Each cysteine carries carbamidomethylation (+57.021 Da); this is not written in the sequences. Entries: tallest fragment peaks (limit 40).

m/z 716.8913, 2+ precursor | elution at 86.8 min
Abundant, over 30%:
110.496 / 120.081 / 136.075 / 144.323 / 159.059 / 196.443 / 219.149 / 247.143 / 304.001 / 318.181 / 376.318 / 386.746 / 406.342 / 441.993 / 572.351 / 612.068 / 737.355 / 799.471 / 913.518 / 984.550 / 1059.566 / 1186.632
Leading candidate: VFAMANNLVAVQR
Reliability: 0.99
Other contenders: none close
PTMs: none | Molecular formula: C63H105N19O17S | Error: +1.7 ppm | Share of listed intensity explained: 58% | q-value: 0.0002
Peak labels:
572.351: y5
799.471: y7
913.518: y8
984.550: y9
1186.632: y11
247.143: b2
318.181: b3
219.149: a2
120.081: immonium F

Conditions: In terms of species, the sample is from Sparus aurata. Conditions of this sample: material: skin mucus; treatment: hypoxia. Protease: trypsin. Instrument of acquisition: Q Exactive.